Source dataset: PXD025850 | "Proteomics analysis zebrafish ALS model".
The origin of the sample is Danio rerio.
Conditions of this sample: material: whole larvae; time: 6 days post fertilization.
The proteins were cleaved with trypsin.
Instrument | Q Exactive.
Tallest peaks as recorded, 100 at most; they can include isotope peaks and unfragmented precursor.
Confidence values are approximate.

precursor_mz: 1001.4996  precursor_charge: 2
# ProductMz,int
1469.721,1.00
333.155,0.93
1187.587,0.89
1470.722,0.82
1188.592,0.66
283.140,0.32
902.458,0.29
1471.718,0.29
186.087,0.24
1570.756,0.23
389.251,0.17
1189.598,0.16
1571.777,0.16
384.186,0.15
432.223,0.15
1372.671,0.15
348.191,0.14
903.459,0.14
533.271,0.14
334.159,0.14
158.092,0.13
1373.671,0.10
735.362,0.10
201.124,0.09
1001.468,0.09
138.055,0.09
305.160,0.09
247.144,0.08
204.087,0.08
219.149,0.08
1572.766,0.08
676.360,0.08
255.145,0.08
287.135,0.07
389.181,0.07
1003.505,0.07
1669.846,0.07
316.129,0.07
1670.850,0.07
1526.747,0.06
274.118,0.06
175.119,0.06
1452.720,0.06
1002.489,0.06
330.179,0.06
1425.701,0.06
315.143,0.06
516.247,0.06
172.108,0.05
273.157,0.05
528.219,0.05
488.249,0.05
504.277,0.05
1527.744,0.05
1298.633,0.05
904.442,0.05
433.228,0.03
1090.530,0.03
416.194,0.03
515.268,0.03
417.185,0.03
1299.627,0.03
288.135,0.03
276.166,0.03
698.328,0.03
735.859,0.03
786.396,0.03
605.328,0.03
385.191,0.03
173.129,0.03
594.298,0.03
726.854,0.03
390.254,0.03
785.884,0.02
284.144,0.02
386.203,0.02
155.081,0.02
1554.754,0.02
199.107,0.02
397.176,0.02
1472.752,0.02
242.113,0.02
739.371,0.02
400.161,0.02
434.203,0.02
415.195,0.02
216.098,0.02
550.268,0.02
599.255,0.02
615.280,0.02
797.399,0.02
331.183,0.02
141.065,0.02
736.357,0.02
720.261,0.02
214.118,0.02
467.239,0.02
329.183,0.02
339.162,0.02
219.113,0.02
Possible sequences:
1. NAFVTPGQPSTPEATDITR, probability 99%
Modified residues: none
Formula: C86H136N24O31
Mass error: +2.2 ppm
Matched intensity: 82%
Bonds covered: 15 of 18
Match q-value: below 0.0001
From protein: Titin isoform X1 (ttn.1, A0AC58GHJ4)
Neutral mass: 2000.985 Da
Residues the ladder does not order: N1-A2, G7-Q8, P12-E13
Fragment annotation:
ion	m/z
y1 +R	175.119
y2 +T	276.166
y3 +I	389.251
y4 +D	504.277
y5 +T	605.328
y6 +A	676.360
y8 +PE	902.458
y9 +T	1003.505
y10 +S	1090.530
y11 +P	1187.587
y11++	594.298
y13 +GQ	1372.671
y14 +P	1469.721
y14++	735.362
y15 +T	1570.756
y15++	785.884
y16 +V	1669.846
b2 +NA	186.087
b3 +F	333.155
b4 +V	432.223
b5 +T	533.271
y14-NH3++	726.854
b3-H2O	315.143
b3-NH3	316.129
b4-NH3	415.195
b5-NH3	516.247
b8-H2O	797.399
a2	158.092
a3	305.160
int. PG	155.081
int. VT-CO	173.129
int. TP	199.107
int. VT	201.124
int. AF	219.113
int. FV-CO	219.149
int. FV	247.144
int. PGQ	283.140
int. FVT-H2O	330.179
int. FVT	348.191
int. TPGQ	384.186
int. PGQ M+1	284.144
int. FVT-H2O M+1	331.183
b3 M+1	334.159
int. TPGQ M+1	385.191
y3 M+1	390.254
b4 M+1	433.228
y14++ M+1	735.859
y14++ M+2	736.357
y8 M+1	903.459
y11 M+1	1188.592
y11 M+2	1189.598
y13 M+1	1373.671
y14 M+1	1470.722
y14 M+2	1471.718
y16 M+1	1670.850